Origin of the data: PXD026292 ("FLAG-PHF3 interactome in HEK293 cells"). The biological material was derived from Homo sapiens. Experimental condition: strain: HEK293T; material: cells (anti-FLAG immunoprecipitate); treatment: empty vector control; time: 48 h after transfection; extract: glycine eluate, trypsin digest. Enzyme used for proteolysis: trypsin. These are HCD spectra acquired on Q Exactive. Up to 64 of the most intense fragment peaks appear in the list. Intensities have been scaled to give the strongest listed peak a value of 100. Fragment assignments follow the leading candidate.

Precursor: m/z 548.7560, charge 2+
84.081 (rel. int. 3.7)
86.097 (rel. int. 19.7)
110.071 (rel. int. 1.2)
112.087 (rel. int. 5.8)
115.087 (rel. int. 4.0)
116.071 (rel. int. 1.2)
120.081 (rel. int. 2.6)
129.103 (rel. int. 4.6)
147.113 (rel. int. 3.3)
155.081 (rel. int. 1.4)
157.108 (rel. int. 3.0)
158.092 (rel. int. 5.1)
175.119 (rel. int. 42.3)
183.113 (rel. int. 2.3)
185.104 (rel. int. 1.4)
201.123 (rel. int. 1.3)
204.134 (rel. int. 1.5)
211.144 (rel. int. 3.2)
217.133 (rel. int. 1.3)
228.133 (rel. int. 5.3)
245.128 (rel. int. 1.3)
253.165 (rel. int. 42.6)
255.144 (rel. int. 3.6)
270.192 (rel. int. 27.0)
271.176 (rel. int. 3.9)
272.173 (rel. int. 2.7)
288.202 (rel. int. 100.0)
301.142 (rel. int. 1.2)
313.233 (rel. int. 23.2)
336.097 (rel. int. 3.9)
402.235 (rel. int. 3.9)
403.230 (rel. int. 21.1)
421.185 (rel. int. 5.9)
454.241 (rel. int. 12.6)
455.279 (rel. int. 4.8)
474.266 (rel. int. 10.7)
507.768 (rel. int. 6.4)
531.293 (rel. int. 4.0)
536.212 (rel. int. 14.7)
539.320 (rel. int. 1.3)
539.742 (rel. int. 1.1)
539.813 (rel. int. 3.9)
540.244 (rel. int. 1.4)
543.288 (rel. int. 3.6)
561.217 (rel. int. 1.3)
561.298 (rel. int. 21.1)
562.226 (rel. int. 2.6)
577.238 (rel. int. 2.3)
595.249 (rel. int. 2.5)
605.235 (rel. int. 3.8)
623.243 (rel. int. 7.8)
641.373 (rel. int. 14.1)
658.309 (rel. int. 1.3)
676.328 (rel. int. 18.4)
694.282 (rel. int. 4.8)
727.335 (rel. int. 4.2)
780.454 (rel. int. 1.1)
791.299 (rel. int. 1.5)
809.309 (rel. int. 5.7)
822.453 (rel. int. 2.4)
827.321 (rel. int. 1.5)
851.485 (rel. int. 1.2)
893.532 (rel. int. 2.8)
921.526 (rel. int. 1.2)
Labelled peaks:
288.202  y(2)+
253.165  b(2)-NH3+
175.119  y(1)+
270.192  b(2)+
561.298  y(5)+
403.230  y(3)+
86.097  L/I immonium
676.328  y(6)+
536.212  b(4)+
474.266  y(4)+
623.243  b(5)+
421.185  b(3)+
112.087  R-NH3 immonium
809.309  b(7)+
158.092  y(1)-NH3+
694.282  b(6)+
271.176  y(2)-NH3+
605.235  b(5)-H2O+
543.288  y(5)-H2O+
157.108  y(1)-H2O+
595.249  a(5)+
791.299  b(7)-H2O+
827.321  y(7)+
540.244  prec-NH3++
658.309  y(6)-H2O+
Peptide matches:
1) LRC[+47.9847]DSADLR 90%
PTMs: trioxidation on C3
Formula: C41H73N15O18S
Theoretical neutral mass: 1095.4979 Da
Mass error: -0.4 ppm
Source protein: Bcl-2-associated transcription factor 1 (BCLAF1, Q9NYF8)
Residues: 686-694
Protein's organism: Homo sapiens
Order not fixed by the main ion series: L1-R2